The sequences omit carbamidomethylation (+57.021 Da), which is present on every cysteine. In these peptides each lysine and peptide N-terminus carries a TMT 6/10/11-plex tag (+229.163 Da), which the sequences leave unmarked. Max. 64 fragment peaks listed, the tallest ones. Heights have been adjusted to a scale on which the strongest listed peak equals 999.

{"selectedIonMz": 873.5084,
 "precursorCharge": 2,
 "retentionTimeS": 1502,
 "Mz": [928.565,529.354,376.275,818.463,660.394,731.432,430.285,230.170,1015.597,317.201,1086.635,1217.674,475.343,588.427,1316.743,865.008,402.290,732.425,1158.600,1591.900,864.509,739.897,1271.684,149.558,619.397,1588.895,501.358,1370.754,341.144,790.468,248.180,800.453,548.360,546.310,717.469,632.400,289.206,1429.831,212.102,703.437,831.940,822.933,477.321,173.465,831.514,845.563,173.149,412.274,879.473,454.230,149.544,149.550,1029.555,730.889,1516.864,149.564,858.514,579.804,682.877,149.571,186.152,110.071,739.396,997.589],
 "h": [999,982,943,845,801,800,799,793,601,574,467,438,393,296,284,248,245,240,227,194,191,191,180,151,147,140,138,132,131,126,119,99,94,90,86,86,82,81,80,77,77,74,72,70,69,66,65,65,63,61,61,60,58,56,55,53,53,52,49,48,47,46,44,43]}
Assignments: 376.275 [y1], 475.343 [y2], 588.427 [y3], 717.469 [y4], 831.514 [y5], 928.565 [y6], 1015.597 [y7], 1086.635 [y8], 1217.674 [y9], 1316.743 [y10], 1429.831 [y11], 317.201 [b1], 430.285 [b2], 529.354 [b3], 660.394 [b4], 731.432 [b5], 818.463 [b6], 1029.555 [b8], 1158.600 [b9], 1271.684 [b10], 1370.754 [b11], 997.589 [y7-H2O], 412.274 [b2-H2O], 800.453 [b6-H2O], 289.206 [a1], 402.290 [a2], 501.358 [a3], 632.400 [a4], 703.437 [a5], 790.468 [a6], 864.509 [p-H2O++], 865.008 [p-NH3++], 212.102 [PN internal], 341.144 [PNE internal], 454.230 [PNEL internal], 230.170 [whole tag]
Call: SIVMASPNELVK [90%]
Modified residues: only the fixed ones
Elemental formula: C72[13C]8H138N16[15N]2O22S
Precursor mass error: -8.0 ppm
Explained intensity: 83%
Backbone bonds with an ion: 11 of 11
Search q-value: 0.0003
Species: Chaetomium thermophilum
Measured neutral mass: 1745.002 Da

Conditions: Source species: Thermochaetoides thermophila. Conditions of this sample: strain: CGMCC 3.17990; material: mycelium; medium: CCM medium; time: 3 days growth; temperature: 30, 50 and 55 °C mixed in one TMT set; fraction: 13. Cleaved with trypsin. Precursors were fragmented using HCD; instrument: Q Exactive Plus.